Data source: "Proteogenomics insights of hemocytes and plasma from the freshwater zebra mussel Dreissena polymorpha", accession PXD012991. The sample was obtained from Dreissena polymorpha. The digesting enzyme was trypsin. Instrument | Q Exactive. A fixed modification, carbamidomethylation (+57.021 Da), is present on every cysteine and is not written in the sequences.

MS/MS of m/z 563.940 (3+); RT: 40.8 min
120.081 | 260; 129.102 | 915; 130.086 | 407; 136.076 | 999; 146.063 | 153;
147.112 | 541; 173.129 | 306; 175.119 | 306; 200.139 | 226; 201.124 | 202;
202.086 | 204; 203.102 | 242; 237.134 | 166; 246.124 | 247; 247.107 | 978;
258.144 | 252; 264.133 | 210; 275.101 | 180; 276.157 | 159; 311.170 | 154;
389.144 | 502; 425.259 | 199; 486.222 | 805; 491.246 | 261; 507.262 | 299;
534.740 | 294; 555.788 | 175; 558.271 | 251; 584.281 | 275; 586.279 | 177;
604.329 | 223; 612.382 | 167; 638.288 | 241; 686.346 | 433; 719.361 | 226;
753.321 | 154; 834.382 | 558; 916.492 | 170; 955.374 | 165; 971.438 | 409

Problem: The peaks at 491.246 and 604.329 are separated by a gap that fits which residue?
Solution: The peaks are 113.083 apart, matching leucine or isoleucine (L/I) with residue mass 113.084.

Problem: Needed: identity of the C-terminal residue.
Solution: Lysine [K].

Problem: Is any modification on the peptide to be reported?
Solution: None to report.

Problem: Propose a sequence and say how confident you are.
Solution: QYNLTVHDDLSQEK 99%

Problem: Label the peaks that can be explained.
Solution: 147.112 -> y1 | 276.157 -> y2 | 491.246 -> y4 | 246.124 -> y4^2+ | 604.329 -> y5 | 834.382 -> y7 | 971.438 -> y8 | 486.222 -> y8^2+ | 586.279 -> y10^2+ | 719.361 -> b6 | 129.102 -> y1-H2O | 130.086 -> y1-NH3 | 258.144 -> y2-H2O | 275.101 -> b2-NH3 | 389.144 -> b3-NH3 | 534.740 -> b9-H2O^2+ | 264.133 -> a2 | 558.271 -> prec-NH3^3+ | 173.129 -> int TV-CO | 201.124 -> int TV | 237.134 -> int VH | 136.076 -> Y immonium

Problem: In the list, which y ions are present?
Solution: y1, y2, y4, y5, y7, y8 and y10.

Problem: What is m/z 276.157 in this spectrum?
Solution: The peak at m/z 276.157 is assigned to y2, which represents the last 2 residues (EK), charge 1+.

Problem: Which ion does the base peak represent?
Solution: m/z 136.076 corresponds to Y immonium, i.e. the immonium ion of tyrosine.